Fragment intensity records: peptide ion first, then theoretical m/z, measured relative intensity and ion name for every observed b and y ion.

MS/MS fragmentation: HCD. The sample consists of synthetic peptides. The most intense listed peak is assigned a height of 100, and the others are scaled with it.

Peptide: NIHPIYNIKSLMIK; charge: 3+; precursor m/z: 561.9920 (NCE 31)
147.113   28.0 y_1
228.134   6.0 b_2
260.197   14.0 y_2
360.228   3.0 y_6²⁺
365.193   39.0 b_3
391.237   7.0 y_3
416.770   3.0 y_7²⁺
473.791   2.0 y_8²⁺
504.321   1.0 y_4
555.323   17.0 y_9²⁺
575.330   7.0 b_5
590.827   4.0 b_10²⁺
591.353   27.0 y_5
611.865   7.0 y_10²⁺
647.369   4.0 b_11²⁺
660.391   100.0 y_11²⁺
712.890   3.0 b_12²⁺
719.448   23.0 y_6
728.921   28.0 y_12²⁺
738.393   10.0 b_6
832.532   5.0 y_7
852.436   12.0 b_7
946.575   6.0 y_8
965.520   9.0 b_8
1093.615   2.0 b_9
1109.639   14.0 y_9
1222.723   3.0 y_10
1319.776   3.0 y_11

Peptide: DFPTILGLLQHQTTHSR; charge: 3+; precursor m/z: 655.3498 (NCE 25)
263.103   8.7 b_2
554.286   4.3 y_9²⁺
610.828   2.2 y_10²⁺
639.339   37.0 y_11²⁺
687.371   2.2 b_6
695.881   37.0 y_12²⁺
752.423   23.9 y_13²⁺
802.947   23.9 y_14²⁺
851.473   100.0 y_15²⁺
866.423   2.2 y_7

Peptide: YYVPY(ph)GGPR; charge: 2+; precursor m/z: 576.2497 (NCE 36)
175.119   2.0 y_1
272.172   3.0 y_2
327.134   32.0 b_2
329.193   2.0 y_3
363.652   58.0 y_6²⁺
386.215   7.0 y_4
413.186   3.0 y_7²⁺
629.244   9.0 y_5
726.297   100.0 y_6
825.365   23.0 y_7
988.429   3.0 y_8

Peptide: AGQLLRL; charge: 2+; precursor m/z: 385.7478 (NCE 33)
129.066   37.0 b_2
132.102   24.0 y_1
257.124   23.0 b_3
288.203   47.0 y_2
401.287   91.0 y_3
514.371   100.0 y_4
642.430   31.0 y_5
699.451   47.0 y_6

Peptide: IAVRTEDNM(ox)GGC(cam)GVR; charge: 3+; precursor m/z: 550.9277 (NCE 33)
175.119   22.0 y_1
185.128   22.0 b_2
246.123   2.0 y_4²⁺
274.187   4.0 y_2
331.209   23.0 y_3
376.663   5.0 y_7²⁺
393.211   2.0 b_7²⁺
440.298   5.0 b_4
450.233   7.0 b_8²⁺
491.239   25.0 y_4
523.750   6.0 b_9²⁺
548.261   30.0 y_5
605.282   100.0 y_6
670.388   4.0 b_6
684.293   9.0 y_12²⁺
733.827   29.0 y_13²⁺
752.318   9.0 y_7
769.346   37.0 y_14²⁺
785.415   32.0 b_7
866.361   2.0 y_8
899.458   38.0 b_8

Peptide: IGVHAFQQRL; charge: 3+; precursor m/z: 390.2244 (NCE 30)
132.102   6.0 y_1
171.113   4.0 b_2
204.124   2.0 b_4²⁺
288.203   5.0 y_2
407.240   3.0 b_4
416.262   19.0 y_3
441.235   5.0 b_8²⁺
450.246   100.0 y_7²⁺
478.277   3.0 b_5
499.780   5.0 y_8²⁺
519.286   2.0 b_9²⁺
528.291   46.0 y_9²⁺
544.320   24.0 y_4
691.389   52.0 y_5
762.426   75.0 y_6
899.485   11.0 y_7

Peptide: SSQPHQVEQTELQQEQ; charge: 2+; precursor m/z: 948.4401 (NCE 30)
147.076   100.0 y_1
175.071   3.1 b_2
276.119   42.2 y_2
303.130   6.2 b_3
400.183   1.6 b_4
404.178   60.9 y_3
511.239   4.7 b_9²⁺
532.236   28.1 y_4
537.242   21.9 b_5
561.762   12.5 b_10²⁺
626.284   40.6 b_11²⁺
645.320   18.8 y_5
665.300   64.1 b_6
682.826   21.9 b_12²⁺
746.855   17.2 b_13²⁺
764.369   78.1 b_7
774.363   4.7 y_6
797.379   4.7 y_13²⁺
810.884   25.0 b_14²⁺
875.411   26.6 y_7
893.411   54.7 b_8
1003.469   4.7 y_8
1021.470   60.9 b_9
1122.517   29.7 b_10
1132.512   4.7 y_9
1251.560   100.0 b_11
1364.644   90.6 b_12
1492.703   65.6 b_13
1593.750   4.7 y_13
1620.761   15.6 b_14

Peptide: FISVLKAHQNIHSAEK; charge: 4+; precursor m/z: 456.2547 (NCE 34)
147.113   58.0 y_1
261.160   26.0 b_2
276.155   16.0 y_2
286.145   10.0 y_5²⁺
347.193   19.0 y_3
348.192   5.0 b_3
421.558   6.0 y_11³⁺
434.225   57.0 y_4
447.260   70.0 b_4
463.738   8.0 y_8²⁺
492.276   12.0 y_13³⁺
492.609   7.0 b_13³⁺
521.286   42.0 y_14³⁺
532.268   48.0 y_9²⁺
567.786   56.0 y_10²⁺
569.822   5.0 b_10²⁺
571.283   51.0 y_5
631.834   54.0 y_11²⁺
684.367   15.0 y_6
688.376   100.0 y_12²⁺
737.910   10.0 y_13²⁺
738.410   11.0 b_13²⁺
781.426   18.0 y_14²⁺
798.410   26.0 y_7
926.469   27.0 y_8
1063.528   10.0 y_9
1134.565   18.0 y_10